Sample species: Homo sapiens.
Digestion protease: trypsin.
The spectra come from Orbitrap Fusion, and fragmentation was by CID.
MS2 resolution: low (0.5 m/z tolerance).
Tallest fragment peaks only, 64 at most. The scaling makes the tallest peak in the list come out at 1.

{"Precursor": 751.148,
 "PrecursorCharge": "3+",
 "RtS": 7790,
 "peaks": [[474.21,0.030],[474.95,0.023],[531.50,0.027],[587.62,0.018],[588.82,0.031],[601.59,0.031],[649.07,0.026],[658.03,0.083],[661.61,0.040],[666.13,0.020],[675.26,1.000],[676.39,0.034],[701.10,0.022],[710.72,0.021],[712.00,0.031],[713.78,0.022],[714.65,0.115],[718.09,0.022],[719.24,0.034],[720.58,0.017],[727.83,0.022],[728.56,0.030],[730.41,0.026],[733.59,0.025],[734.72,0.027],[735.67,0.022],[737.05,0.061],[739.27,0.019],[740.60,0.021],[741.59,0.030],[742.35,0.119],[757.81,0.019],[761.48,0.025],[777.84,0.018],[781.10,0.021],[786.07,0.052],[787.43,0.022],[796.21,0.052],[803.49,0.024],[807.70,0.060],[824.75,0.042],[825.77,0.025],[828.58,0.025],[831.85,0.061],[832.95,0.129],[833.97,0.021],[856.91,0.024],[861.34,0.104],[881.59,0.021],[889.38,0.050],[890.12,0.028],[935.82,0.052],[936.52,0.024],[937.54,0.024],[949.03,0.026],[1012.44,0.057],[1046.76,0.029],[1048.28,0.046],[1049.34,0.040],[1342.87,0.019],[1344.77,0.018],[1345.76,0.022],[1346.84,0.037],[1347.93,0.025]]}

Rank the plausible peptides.
(+304.21)-K(+304.21)YVTTLLYK(+304.21)PI, 0.99

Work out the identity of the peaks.
601.59: b5^2, 658.03: b6^2, 661.61: y3, 675.26: b9^3, 714.65: b7^2, 796.21: b8^2, 824.75: y4, 825.77: y4 13C, 1012.44: b9^2

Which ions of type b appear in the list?
b5, b6, b7, b8 and b9.

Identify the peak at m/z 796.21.
For m/z 796.21, the assignment is b8^2: the first 8 residues (KYVTTLLY), charge 2+.

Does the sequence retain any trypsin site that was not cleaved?
The peptide has 1, after K1.